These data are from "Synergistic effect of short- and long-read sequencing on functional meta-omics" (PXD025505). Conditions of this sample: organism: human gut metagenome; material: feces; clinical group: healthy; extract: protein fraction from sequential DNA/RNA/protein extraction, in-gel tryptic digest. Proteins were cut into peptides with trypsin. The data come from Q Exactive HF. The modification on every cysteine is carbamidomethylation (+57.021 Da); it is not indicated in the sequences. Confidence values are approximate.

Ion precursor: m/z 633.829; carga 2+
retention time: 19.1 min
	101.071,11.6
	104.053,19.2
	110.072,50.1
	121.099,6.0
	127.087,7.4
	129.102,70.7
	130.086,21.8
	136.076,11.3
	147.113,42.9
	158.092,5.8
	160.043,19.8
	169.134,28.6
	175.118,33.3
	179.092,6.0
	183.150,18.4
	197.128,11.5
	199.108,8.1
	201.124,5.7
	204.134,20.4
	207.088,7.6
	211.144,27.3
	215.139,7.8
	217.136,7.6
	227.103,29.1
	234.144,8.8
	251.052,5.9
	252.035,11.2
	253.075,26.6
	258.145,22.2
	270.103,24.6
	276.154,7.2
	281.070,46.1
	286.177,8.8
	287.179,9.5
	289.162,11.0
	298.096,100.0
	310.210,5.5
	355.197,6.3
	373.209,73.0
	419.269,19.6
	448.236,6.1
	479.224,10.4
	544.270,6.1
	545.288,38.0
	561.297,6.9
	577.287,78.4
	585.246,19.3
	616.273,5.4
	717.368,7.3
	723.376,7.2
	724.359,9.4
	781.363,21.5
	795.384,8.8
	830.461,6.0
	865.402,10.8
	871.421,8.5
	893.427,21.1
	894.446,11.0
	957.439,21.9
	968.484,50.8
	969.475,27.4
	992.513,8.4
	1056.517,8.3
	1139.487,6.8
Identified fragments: y1 = 147.11; y2 = 276.15; y3 = 373.21; y6 = 723.38; y8 = 957.44; y8^2+ = 479.22; y9 = 1056.52; y10^2+ = 577.29; b2 = 211.14; b3 = 310.21; b5 = 544.27; b7 = 795.38; b8 = 894.45; y1-H2O = 129.10; y1-NH3 = 130.09; y2-H2O = 258.15; y3-H2O = 355.20; y9-CH4SO = 992.51; y10-CH4SO^2+ = 545.29; a2 = 183.15; Imm-M = 104.05; Imm-H = 110.07
First choice: IPVSM(ox)HNVPEK
ID confidence: secure
Mods: oxidation on M5; Chemical formula: C55H91N15O17S; Monoisotopic mass: 1265.6438 Da; Backbone bonds with an ion: 8 of 10; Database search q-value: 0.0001; Order not fixed by the main ion series: S4-M5, H6-N7